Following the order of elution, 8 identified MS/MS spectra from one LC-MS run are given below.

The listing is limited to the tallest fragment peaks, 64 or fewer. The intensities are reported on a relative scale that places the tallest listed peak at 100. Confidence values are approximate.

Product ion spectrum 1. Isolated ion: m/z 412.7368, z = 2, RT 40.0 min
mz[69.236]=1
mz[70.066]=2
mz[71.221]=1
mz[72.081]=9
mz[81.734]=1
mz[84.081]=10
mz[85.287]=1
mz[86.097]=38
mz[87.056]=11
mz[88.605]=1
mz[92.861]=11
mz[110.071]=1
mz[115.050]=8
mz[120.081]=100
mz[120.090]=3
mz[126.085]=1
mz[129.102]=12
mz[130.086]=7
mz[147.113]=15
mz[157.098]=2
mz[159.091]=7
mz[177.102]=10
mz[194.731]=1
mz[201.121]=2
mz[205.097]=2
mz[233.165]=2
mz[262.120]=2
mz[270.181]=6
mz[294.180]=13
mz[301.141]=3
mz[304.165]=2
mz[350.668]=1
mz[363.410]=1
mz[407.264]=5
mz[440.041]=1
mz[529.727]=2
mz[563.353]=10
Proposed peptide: GGFGVLFK
Conf.: 95%
Could also be: none found
PTMs: none
Chemical formula: C41H61N9O9
Calculated monoisotopic mass: 823.4592 Da
Bonds covered: 5 of 7
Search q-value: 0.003
Source protein: Ferredoxin-like protein (fixX, A0A9W6GW37)
Precursor neutral mass: 823.459 Da
What each peak is:
- 72.081: imm V
- 84.081: imm K-NH3
- 86.097: imm L/I
- 87.056: a(2)
- 115.050: b(2)
- 120.081: imm F
- 129.102: y(1)-H2O
- 130.086: y(1)-NH3
- 147.113: y(1)
- 157.098: internal-GV
- 177.102: internal-GF-CO
- 205.097: internal-GF
- 262.120: b(3)
- 270.181: internal-GVL
- 294.180: y(2)
- 304.165: internal-FGV
- 407.264: y(3)
- 563.353: y(5)

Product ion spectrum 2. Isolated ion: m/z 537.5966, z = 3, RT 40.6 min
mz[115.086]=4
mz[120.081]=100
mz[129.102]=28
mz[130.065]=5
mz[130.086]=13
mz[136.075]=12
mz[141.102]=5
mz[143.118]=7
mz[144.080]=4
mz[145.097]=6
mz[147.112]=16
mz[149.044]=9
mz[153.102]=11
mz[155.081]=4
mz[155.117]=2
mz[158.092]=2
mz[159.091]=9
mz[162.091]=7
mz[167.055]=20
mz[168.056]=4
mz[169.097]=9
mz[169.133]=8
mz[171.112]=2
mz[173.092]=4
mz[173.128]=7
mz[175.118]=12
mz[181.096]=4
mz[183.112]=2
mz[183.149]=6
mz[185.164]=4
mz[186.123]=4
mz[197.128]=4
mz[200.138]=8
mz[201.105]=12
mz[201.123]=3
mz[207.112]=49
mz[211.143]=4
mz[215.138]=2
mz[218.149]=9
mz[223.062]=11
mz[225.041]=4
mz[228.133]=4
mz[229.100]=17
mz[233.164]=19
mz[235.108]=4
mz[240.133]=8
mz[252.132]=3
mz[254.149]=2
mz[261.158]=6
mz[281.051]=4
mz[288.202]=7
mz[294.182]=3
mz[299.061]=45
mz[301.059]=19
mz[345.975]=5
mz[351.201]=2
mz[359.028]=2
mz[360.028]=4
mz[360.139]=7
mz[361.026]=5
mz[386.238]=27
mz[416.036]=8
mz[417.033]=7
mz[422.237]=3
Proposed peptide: SFPMMMTAAGTVPAAK
Conf.: 90%
Could also be: none found
PTMs: none
Chemical formula: C70H115N17O20S3
Calculated monoisotopic mass: 1609.7666 Da
Bonds covered: 5 of 15
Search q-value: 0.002
Precursor neutral mass: 1609.768 Da
What each peak is:
- 120.081: imm F
- 129.102: y(1)-H2O
- 130.086: y(1)-NH3
- 145.097: y(3)++
- 147.112: y(1)
- 200.138: y(2)-H2O
- 201.123: y(2)-NH3
- 207.112: a(2)
- 218.149: y(2)
- 235.108: b(2)
- 240.133: internal-PAA
- 360.139: internal-PMM
- 386.238: y(4)

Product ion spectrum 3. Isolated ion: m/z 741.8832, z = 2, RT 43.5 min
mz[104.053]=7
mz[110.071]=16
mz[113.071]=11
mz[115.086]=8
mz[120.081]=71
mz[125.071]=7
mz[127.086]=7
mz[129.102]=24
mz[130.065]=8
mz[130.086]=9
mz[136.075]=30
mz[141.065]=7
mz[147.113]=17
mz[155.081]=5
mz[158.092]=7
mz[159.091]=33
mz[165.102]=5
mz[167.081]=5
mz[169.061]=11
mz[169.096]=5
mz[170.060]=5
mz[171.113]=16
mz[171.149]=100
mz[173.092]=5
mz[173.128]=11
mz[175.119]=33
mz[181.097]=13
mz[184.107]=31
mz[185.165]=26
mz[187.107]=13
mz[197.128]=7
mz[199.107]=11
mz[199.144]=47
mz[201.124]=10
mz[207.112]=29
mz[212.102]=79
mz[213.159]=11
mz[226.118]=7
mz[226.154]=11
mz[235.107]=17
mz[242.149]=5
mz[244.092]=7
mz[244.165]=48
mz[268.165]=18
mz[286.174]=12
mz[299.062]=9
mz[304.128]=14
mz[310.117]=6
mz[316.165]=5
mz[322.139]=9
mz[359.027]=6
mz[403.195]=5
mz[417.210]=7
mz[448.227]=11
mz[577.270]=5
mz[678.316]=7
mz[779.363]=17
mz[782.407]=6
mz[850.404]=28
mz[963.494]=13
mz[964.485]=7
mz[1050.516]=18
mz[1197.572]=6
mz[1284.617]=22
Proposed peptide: VVSFSLATTESWR
Conf.: 99%
Could also be: none found
PTMs: none
Chemical formula: C67H103N17O21
Calculated monoisotopic mass: 1481.7514 Da
Bonds covered: 10 of 12
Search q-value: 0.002
Source protein: Single-stranded DNA-binding protein (LMG27198_27190, A0A9W6LSP8)
Precursor neutral mass: 1481.752 Da
What each peak is:
- 120.081: imm F
- 155.081: internal-AT-H2O
- 158.092: y(1)-NH3
- 159.091: imm W
- 169.096: internal-VS-H2O
- 171.149: a(2)
- 173.092: internal-AT
- 173.128: internal-SL-CO
- 175.119: y(1)
- 187.107: internal-VS
- 199.144: b(2)
- 201.124: internal-SL
- 207.112: internal-SF-CO
- 235.107: internal-SF
- 268.165: b(3)-H2O
- 286.174: b(3)
- 304.128: internal-SFS-H2O
- 322.139: internal-SFS
- 448.227: y(3)
- 577.270: y(4)
- 678.316: y(5)
- 779.363: y(6)
- 850.404: y(7)
- 963.494: y(8)
- 1050.516: y(9)
- 1197.572: y(10)
- 1284.617: y(11)

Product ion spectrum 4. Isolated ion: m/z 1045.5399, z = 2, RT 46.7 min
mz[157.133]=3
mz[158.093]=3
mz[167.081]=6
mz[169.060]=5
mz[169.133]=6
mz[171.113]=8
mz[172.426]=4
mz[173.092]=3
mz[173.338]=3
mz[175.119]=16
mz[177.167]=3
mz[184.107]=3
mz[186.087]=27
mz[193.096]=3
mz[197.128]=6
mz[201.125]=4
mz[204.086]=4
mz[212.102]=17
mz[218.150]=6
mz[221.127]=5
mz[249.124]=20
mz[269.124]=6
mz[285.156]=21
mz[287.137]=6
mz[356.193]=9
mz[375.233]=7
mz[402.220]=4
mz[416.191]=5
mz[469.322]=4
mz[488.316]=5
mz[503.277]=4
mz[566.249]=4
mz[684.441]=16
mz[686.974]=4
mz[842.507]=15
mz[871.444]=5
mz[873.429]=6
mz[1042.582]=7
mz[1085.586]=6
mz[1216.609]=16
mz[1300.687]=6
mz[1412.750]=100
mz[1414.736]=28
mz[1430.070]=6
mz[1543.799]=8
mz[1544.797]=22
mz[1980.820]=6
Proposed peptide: IGQTFMPVMNEGTPVITVR
Conf.: 98%
Could also be: none found
PTMs: none
Chemical formula: C92H152N24O27S2
Calculated monoisotopic mass: 2089.0700 Da
Bonds covered: 9 of 18
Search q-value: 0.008
Source protein: Cation efflux system protein (LMG27198_44610, A0A9W6LUH4)
Precursor neutral mass: 2089.065 Da
What each peak is:
- 158.093: y(1)-NH3
- 171.113: b(2)
- 175.119: y(1)
- 375.233: y(3)
- 488.316: y(4)
- 684.441: y(6)
- 842.507: y(8)
- 1085.586: y(10)
- 1412.750: y(13)
- 1543.799: y(14)

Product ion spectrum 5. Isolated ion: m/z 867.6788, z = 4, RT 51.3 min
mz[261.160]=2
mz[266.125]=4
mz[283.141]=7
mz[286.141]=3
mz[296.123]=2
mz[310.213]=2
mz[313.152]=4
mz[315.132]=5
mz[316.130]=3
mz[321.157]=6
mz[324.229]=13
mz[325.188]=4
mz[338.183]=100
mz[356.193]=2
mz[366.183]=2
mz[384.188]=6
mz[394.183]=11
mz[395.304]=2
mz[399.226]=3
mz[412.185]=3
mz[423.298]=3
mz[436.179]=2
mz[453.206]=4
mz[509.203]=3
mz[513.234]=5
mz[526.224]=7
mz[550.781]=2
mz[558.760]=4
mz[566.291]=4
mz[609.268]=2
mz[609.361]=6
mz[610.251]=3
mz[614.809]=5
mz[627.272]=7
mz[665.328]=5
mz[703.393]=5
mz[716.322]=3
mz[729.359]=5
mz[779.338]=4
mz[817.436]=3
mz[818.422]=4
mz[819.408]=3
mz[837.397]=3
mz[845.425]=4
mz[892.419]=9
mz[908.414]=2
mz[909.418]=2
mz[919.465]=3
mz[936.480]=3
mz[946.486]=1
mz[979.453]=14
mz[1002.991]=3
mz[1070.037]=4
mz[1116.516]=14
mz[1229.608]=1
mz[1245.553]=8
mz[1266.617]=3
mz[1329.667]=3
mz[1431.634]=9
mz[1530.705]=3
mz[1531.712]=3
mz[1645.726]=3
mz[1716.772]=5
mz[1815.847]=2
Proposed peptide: TPNAENPLVHGAQPLLVADVWEHSYYIDYR
Conf.: 99%
Could also be: none found
PTMs: none
Chemical formula: C159H231N41O47
Calculated monoisotopic mass: 3466.6946 Da
Bonds covered: 20 of 29
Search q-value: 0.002
Source protein: Superoxide dismutase (sodF, A0A9W6GV72)
Precursor neutral mass: 3466.686 Da
What each peak is:
- 266.125: internal-HGA
- 283.141: internal-PNA
- 286.141: internal-VAD
- 296.123: b(3)-NH3
- 310.213: internal-PLV
- 313.152: b(3)
- 315.132: internal-NAE
- 316.130: internal-WE
- 321.157: y(2)-NH3
- 324.229: internal-PLL
- 325.188: internal-NPL
- 338.183: y(2)
- 356.193: a(4)
- 366.183: b(4)-H2O
- 384.188: b(4)
- 394.183: internal-HGAQ
- 399.226: internal-LVAD
- 412.185: internal-PNAE
- 423.298: internal-PLLV
- 436.179: y(3)-NH3
- 453.206: y(3)
- 513.234: b(5)
- 526.224: internal-PNAEN
- 558.760: y(8)++
- 566.291: y(4)
- 609.268: b(6)-H2O
- 609.361: internal-PLLVAD
- 610.251: b(6)-NH3
- 627.272: b(6)
- 665.328: b(13)++
- 716.322: y(10)++
- 729.359: y(5)
- 818.422: b(16)-NH3++
- 819.408: b(8)-H2O
- 837.397: b(8)
- 892.419: y(6)
- 908.414: y(14)++
- 919.465: b(9)-NH3
- 936.480: b(9)
- 979.453: y(7)
- 1070.037: y(17)++
- 1116.516: y(8)
- 1245.553: y(9)
- 1266.617: y(21)++
- 1329.667: b(13)
- 1431.634: y(10)
- 1530.705: y(11)
- 1531.712: y(11) iso1
- 1645.726: y(12)
- 1716.772: y(13)
- 1815.847: y(14)

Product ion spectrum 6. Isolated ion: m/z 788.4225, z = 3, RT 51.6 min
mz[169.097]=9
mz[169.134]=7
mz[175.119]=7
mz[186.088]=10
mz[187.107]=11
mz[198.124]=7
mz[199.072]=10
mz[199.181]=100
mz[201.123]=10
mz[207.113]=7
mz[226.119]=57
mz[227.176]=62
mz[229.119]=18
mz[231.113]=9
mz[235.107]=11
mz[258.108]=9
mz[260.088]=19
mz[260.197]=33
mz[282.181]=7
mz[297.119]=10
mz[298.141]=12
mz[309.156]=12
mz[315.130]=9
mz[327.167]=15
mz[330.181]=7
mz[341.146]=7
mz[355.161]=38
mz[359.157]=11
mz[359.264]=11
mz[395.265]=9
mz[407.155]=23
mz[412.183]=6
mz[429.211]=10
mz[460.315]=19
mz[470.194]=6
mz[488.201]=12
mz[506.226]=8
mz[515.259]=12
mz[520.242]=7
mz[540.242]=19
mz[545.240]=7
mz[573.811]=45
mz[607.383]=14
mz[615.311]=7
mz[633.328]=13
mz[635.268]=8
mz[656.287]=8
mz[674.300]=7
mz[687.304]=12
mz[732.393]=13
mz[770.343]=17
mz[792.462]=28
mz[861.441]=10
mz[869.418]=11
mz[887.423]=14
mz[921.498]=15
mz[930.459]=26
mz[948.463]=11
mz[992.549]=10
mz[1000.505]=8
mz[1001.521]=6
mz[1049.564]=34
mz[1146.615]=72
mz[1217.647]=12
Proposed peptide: LLFSGDVESVVAPGAEGQFTVLK
Conf.: 99%
Could also be: none found
PTMs: none
Chemical formula: C108H171N25O34
Calculated monoisotopic mass: 2362.2420 Da
Bonds covered: 15 of 22
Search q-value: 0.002
Source protein: ATP synthase epsilon chain (atpC, A0A9W6GXS2)
Precursor neutral mass: 2362.246 Da
What each peak is:
- 169.097: internal-AP
- 186.088: internal-GQ
- 187.107: internal-SV
- 199.181: a(2)
- 201.123: internal-TV
- 207.113: internal-FS-CO
- 226.119: internal-APG
- 227.176: b(2)
- 229.119: internal-VE
- 235.107: internal-FS
- 258.108: internal-GAE
- 260.088: internal-SGD
- 260.197: y(2)
- 297.119: internal-EGQ-H2O
- 315.130: internal-EGQ
- 355.161: internal-PGAE
- 359.157: internal-SGDV
- 359.264: y(3)
- 407.155: internal-FSGD
- 412.183: internal-PGAEG
- 460.315: y(4)
- 540.242: internal-PGAEGQ
- 573.811: y(11)++
- 607.383: y(5)
- 615.311: b(6)-H2O
- 633.328: b(6)
- 732.393: b(7)
- 792.462: y(7)
- 861.441: b(8)
- 921.498: y(8)
- 930.459: b(9)-H2O
- 948.463: b(9)
- 992.549: y(9)
- 1049.564: y(10)
- 1146.615: b(11)
- 1217.647: b(12)

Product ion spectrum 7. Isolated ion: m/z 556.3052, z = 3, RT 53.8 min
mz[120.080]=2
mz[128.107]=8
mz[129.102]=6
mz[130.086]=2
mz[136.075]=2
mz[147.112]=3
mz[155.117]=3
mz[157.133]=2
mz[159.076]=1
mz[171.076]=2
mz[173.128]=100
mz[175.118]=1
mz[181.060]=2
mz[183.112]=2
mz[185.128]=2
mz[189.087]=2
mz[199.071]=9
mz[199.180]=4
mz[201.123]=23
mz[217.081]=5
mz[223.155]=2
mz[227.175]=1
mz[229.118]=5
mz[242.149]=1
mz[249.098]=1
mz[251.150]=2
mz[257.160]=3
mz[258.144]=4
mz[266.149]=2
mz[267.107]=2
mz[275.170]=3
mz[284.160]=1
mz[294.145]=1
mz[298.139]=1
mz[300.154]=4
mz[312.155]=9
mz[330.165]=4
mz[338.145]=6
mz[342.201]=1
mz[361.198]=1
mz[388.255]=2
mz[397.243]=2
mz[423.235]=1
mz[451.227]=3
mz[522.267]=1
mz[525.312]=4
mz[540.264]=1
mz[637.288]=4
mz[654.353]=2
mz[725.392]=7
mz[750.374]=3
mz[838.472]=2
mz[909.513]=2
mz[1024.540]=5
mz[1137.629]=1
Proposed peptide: TVESLIDAIAEHIQK
Conf.: 99%
Could also be: none found
PTMs: none
Chemical formula: C73H123N19O25
Calculated monoisotopic mass: 1665.8938 Da
Bonds covered: 12 of 14
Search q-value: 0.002
Source protein: Carrier domain-containing protein (LMG27198_08580, A0A9W6LQY8)
Precursor neutral mass: 1665.894 Da
What each peak is:
- 129.102: y(1)-H2O
- 130.086: y(1)-NH3
- 147.112: y(1)
- 157.133: internal-AI-CO
- 173.128: a(2)
- 183.112: b(2)-H2O
- 185.128: internal-AI
- 189.087: internal-ES-CO
- 199.071: internal-ES-H2O
- 199.180: internal-LI-CO
- 201.123: b(2)
- 217.081: internal-ES
- 223.155: internal-HI-CO
- 227.175: internal-LI
- 229.118: internal-VE
- 242.149: internal-IQ
- 249.098: internal-EH-H2O
- 251.150: internal-HI
- 257.160: y(2)-H2O
- 258.144: y(2)-NH3
- 267.107: internal-EH
- 275.170: y(2)
- 300.154: internal-IDA
- 312.155: b(3)-H2O
- 330.165: b(3)
- 338.145: internal-AEH
- 342.201: internal-LID
- 388.255: y(3)
- 451.227: internal-IAEH
- 525.312: y(4)
- 654.353: y(5)
- 725.392: y(6)
- 838.472: y(7)
- 909.513: y(8)
- 1024.540: y(9)
- 1137.629: y(10)

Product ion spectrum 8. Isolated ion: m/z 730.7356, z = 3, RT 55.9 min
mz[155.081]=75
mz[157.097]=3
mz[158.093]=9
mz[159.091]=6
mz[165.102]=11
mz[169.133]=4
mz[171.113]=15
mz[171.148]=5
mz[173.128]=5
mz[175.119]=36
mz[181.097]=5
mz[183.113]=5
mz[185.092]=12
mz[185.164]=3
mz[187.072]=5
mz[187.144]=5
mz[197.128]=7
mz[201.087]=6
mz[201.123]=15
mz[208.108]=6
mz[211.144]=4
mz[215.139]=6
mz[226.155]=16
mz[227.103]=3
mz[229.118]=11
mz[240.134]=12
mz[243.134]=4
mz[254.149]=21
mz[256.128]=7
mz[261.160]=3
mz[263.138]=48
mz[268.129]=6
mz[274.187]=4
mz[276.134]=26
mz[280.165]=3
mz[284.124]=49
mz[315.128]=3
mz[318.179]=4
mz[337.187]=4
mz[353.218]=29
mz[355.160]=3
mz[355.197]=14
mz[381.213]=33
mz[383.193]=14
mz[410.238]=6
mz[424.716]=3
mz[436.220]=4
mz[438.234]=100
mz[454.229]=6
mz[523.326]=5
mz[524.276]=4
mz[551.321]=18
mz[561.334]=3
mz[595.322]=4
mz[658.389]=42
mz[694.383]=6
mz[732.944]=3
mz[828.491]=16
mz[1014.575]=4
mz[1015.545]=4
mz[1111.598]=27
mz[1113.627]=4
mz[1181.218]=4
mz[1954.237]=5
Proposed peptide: [Gln->pyro-Glu]-QGVIGLFQPGVPGEVAPSLSVR
Conf.: 99%
Could also be: none found
PTMs: cyclisation to pyroglutamate on the N-terminus
Chemical formula: C100H160N26O29
Calculated monoisotopic mass: 2189.1845 Da
Bonds covered: 10 of 21
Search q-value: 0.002
Source protein: Type 2A encapsulin shell protein SrpI-like domain-containing protein (LMG27198_24460, A0A9W6GV50)
Precursor neutral mass: 2189.185 Da
What each peak is:
- 158.093: y(1)-NH3
- 175.119: y(1)
- 240.134: a(3)
- 254.149: internal-PGV
- 256.128: internal-APS
- 268.129: b(3)
- 274.187: y(2)
- 284.124: internal-PGE
- 318.179: internal-GLF
- 353.218: a(4)
- 355.197: internal-VAPS
- 381.213: b(4)
- 383.193: internal-VPGE
- 410.238: a(5)
- 438.234: b(5)
- 454.229: internal-PGEVA
- 523.326: a(6)
- 551.321: b(6)
- 561.334: y(5)
- 658.389: y(6)
- 828.491: y(8)
- 1111.598: y(11)

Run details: The sample: organism: bioreactor microbial community (Methylocystis, Pseudoxanthomonas, Meiothermus); treatment: methane with selenate as electron acceptor. Digestion enzyme: trypsin. Instrument = Q Exactive Plus; fragmentation = HCD.